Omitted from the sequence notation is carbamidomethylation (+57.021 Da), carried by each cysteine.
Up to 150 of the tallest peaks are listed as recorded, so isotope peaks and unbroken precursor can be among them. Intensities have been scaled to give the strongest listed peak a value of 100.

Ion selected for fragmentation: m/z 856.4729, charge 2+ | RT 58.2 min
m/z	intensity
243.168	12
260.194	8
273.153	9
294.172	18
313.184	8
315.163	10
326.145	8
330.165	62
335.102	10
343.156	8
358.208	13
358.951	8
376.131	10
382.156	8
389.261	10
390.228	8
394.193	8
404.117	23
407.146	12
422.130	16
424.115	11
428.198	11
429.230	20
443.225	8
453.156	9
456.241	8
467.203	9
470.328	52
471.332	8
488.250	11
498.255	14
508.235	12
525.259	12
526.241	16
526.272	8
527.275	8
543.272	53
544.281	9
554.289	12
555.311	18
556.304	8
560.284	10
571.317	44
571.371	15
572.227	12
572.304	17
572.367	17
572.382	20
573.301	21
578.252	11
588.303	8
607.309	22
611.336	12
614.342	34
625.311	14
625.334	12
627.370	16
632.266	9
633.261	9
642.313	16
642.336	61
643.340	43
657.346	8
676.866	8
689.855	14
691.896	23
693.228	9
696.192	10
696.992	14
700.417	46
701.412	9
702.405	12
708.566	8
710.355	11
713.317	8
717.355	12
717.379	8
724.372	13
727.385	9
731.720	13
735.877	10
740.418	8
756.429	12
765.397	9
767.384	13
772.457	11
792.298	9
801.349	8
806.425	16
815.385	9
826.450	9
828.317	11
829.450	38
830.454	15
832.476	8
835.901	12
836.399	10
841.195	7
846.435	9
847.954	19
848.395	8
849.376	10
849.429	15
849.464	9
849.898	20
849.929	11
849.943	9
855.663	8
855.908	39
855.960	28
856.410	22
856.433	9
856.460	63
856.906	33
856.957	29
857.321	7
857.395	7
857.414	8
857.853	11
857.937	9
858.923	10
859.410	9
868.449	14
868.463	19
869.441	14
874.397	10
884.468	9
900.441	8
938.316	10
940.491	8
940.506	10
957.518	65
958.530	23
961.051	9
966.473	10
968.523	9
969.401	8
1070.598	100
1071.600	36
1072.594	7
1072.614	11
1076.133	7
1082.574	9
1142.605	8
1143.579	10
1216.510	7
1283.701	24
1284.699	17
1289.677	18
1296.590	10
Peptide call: SLEVNVIQEETPLLK (99%)
Mods: none | Elemental formula: C76H130N18O26 | Monoisotopic mass: 1710.9404 Da | Precursor mass error: -5.3 ppm | Intensity explained: 35% | Backbone bonds with an ion: 10 of 14 | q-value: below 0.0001 | Measured neutral mass: 1710.931 Da | Residues whose order the peaks leave open: S1-E3, P12-L13, L14-K15
Peak assignments: {"243.168": "y2-NH3", "260.194": "y2", "313.184": "internal VNV", "330.165": "b3", "343.156": "internal EVN", "429.230": "b4", "456.241": "internal LEVN", "470.328": "y4", "471.332": "y4 isotope", "525.259": "b5-H2O", "526.241": "b5-NH3", "543.272": "b5", "571.371": "y5", "614.342": "a6", "625.311": "b6-NH3", "642.336": "b6", "643.340": "b6 isotope", "691.896": "y12 2+", "700.417": "y6", "829.450": "y7", "830.454": "y7 isotope", "847.954": "p-NH3 2+", "940.506": "y8-NH3", "957.518": "y8", "1070.598": "y9", "1071.600": "y9 isotope", "1283.701": "y11", "1284.699": "y11 isotope"}

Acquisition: Protein cleavage by trypsin. Which instrument? timsTOF Pro.